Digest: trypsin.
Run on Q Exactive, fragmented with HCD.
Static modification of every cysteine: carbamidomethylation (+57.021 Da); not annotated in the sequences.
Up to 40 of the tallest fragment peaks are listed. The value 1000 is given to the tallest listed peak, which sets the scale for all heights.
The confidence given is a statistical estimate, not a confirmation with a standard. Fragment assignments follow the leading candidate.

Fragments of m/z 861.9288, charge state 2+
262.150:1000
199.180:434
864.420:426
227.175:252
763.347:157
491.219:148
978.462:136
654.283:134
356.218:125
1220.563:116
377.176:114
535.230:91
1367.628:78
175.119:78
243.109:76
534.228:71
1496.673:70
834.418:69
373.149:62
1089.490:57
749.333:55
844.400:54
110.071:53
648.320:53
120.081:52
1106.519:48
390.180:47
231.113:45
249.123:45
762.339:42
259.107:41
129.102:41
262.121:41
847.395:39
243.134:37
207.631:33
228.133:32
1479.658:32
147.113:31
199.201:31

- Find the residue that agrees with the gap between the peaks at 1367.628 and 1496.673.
  Spacing 129.045 -> glutamate (E), residue mass 129.043.

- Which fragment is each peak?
  175.12 = y1+; 262.15 = y2+; 377.18 = y3+; 491.22 = y4+; 654.28 = y5+; 864.42 = y7+; 978.46 = y8+; 1106.52 = y9+; 1220.56 = y10+; 1367.63 = y11+; 1496.67 = y12+; 227.18 = b2+; 356.22 = b3+; 847.40 = y7-NH3+; 1089.49 = y9-NH3+; 1479.66 = y12-NH3+; 199.18 = a2+; 243.11 = internal-NQ; 243.13 = internal-IE; 390.18 = internal-FNQ; 120.08 = immonium F

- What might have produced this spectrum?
  IIEFNQNPLYNN[Deamidated]SR
Match confidence: almost certain

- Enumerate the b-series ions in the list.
  b2 and b3.

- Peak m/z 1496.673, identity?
  m/z 1496.673 is assigned as y12+, that is, the last 12 residues (EFNQNPLYNNSR), charge 1+.